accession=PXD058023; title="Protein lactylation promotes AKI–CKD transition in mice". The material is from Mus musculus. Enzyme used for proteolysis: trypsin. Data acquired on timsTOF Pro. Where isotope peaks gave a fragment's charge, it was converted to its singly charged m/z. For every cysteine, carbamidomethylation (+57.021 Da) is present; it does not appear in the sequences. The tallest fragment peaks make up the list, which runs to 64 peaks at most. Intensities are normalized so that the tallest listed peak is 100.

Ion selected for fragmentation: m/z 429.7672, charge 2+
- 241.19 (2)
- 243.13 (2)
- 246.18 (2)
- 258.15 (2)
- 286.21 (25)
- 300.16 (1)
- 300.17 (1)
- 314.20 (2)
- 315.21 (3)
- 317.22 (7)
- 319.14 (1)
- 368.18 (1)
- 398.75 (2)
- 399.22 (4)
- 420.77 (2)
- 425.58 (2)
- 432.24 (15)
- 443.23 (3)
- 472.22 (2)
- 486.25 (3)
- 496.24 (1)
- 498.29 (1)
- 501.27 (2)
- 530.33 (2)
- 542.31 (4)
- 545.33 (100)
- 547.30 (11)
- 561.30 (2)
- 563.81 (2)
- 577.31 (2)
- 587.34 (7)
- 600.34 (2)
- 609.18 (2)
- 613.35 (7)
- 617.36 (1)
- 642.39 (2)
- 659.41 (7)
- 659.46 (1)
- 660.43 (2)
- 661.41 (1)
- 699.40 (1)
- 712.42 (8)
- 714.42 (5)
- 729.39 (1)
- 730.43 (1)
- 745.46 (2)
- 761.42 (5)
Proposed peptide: K(+86.04)VEVAVK [65%]
Labelled peaks: y2 (246.18), a2 (286.21), int(EVA) (300.16), b2 (314.20), y3 (317.22), int(VEVA) (399.22), prec-H2O(2+) (420.77), b4 (542.31), y5 (545.33), b5 (613.35), b6 (712.42)